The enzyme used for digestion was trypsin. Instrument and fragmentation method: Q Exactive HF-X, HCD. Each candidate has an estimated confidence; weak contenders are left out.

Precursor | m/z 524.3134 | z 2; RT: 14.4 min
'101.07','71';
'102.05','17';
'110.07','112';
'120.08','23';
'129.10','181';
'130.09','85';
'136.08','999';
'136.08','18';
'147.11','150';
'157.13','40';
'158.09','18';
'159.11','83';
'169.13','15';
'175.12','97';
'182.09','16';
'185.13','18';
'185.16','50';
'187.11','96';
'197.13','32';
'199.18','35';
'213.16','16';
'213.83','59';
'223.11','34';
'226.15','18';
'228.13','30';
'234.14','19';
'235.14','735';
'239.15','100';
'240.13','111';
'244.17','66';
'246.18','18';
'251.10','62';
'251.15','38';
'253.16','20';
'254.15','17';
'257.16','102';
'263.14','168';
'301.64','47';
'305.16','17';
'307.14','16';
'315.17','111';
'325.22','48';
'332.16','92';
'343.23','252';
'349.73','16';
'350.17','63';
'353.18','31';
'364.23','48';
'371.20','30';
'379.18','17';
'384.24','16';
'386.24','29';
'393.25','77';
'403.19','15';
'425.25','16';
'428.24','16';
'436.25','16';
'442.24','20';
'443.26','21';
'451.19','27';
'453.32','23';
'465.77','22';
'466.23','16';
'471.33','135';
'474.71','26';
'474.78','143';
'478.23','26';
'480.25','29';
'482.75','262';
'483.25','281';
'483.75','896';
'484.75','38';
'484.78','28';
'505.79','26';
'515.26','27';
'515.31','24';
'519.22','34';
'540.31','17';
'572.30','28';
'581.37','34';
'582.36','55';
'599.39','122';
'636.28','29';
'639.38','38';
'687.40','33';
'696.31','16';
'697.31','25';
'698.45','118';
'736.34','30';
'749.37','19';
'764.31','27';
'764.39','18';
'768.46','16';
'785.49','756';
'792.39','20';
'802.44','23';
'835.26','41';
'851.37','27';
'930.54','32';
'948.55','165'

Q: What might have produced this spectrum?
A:
#1 VYSVQKPVK | 99%

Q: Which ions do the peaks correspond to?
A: y(1) = 147.11, y(2) = 246.18, y(3) = 343.23, y(4) = 471.33, y(5) = 599.39, y(6) = 698.45, y(6) 2+ = 349.73, y(7) = 785.49, y(7) 2+ = 393.25, y(8) = 948.55, y(8) 2+ = 474.78, b(2) = 263.14, b(3) = 350.17, b(7) = 802.44, y(1)-H2O = 129.10, y(1)-NH3 = 130.09, y(3)-H2O = 325.22, y(4)-H2O = 453.32, y(5)-NH3 = 582.36, y(7)-NH3 = 768.46, y(7)-H2O 2+ = 384.24, y(8)-H2O = 930.54, y(8)-H2O 2+ = 465.77, b(3)-H2O = 332.16, a(2) = 235.14, precursor-H2O 2+ = 515.31, internal SV-CO = 159.11, internal PV-CO = 169.13, internal SV = 187.11, internal PV = 197.13, internal YS-CO = 223.11, internal KP = 226.15, internal VQ = 228.13, internal YS = 251.10, internal QK = 257.16, internal SVQ = 315.17, internal SVQK = 443.26, internal YSVQ = 478.23, immonium Q = 101.07, immonium Y = 136.08

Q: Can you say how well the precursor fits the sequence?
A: Calculation gives m/z 524.3135, hence an error of -0.2 ppm.